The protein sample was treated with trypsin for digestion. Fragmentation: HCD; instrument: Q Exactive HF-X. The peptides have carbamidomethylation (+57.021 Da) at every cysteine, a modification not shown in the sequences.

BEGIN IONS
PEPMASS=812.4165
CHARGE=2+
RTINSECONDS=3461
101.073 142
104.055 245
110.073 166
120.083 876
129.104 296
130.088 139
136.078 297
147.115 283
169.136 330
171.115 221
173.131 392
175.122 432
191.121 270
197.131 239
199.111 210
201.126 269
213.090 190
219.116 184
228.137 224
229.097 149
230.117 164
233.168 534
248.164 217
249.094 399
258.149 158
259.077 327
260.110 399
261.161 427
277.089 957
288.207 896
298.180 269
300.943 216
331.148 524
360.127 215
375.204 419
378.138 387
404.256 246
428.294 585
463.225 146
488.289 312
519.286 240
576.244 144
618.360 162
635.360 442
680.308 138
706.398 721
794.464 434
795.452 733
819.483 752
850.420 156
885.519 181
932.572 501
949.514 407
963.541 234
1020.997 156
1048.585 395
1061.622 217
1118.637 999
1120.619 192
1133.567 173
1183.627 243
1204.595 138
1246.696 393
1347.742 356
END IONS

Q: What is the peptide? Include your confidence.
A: {"M[+15.9949]ETQGEILAFIAER": 0.99}

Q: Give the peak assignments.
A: y1 at 175.122, y3 at 375.204, y4 at 488.289, y5 at 635.360, y6 at 706.398, y7 at 819.483, y8 at 932.572, y9 at 1061.622, y10 at 1118.637, y11 at 1246.696, y12 at 1347.742, b2 at 277.089, b3 at 378.138, b2-CH4SO at 213.090, b2-H2O at 259.077, b3-H2O at 360.127, a2 at 249.094, imm. Q at 101.073, imm. M at 104.055, imm. F at 120.083